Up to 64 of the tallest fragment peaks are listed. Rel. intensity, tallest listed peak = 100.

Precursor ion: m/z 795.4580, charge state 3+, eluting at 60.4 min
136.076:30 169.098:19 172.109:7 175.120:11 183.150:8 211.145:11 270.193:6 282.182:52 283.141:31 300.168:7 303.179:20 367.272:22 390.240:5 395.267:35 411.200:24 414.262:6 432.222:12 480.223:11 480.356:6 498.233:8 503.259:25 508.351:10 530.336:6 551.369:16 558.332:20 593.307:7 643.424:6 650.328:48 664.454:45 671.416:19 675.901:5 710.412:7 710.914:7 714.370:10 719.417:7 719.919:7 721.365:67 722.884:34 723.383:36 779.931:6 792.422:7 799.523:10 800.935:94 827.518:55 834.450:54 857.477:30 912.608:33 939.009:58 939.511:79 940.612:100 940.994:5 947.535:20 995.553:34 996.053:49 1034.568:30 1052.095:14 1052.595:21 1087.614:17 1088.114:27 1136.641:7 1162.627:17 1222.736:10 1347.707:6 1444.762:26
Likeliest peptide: RIPALLYLPGQQSLLAFAEQR
Confidence: 99%
Molecular formula: C110H178N30O29
Monoisotopic mass: 2383.3376 Da
Error: +6.1 ppm
Intensity explained: 56%
Bonds covered: 16 of 20
Protein match: Sialidase-2 (NEU2, Q9Y3R4)
Taxon: Homo sapiens
Observed mass: 2383.352 Da
Fragment matches: 175.120 (y1 +R), 303.179 (y2 +Q), 432.222 (y3 +E), 503.259 (y4 +A), 650.328 (y5 +F), 721.365 (y6 +A), 834.450 (y7 +L), 947.535 (y8 +L), 1034.568 (y9 +S), 1162.627 (y10 +Q), 1347.707 (y12 +GQ), 1444.762 (y13 +P), 722.884 (y13++), 270.193 (b2 +RI), 551.369 (b5 +PAL), 664.454 (b6 +L), 827.518 (b7 +Y), 414.262 (b7++), 1222.736 (b11), 675.901 (b12++ +Q), 719.417 (b13++ +S), 714.370 (y13-NH3++), 710.412 (b13-H2O++), 799.523 (a7), 169.098 (int(PA)), 183.150 (int(IP-CO)), 211.145 (int(IP)), 282.182 (int(IPA)), 283.141 (int(PGQ)), 390.240 (int(LLY)), 395.267 (int(IPAL)), 411.200 (int(PGQQ)), 498.233 (int(PGQQS)), 558.332 (int(PALLY)), 671.416 (int(PALLYL)), 136.076 (immonium Y), 710.914 (b13-H2O++ isotope), 719.919 (b13++ isotope), 723.383 (y13++ isotope)

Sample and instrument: The origin of the sample is Homo sapiens. The technique used to fragment the peptides was HCD.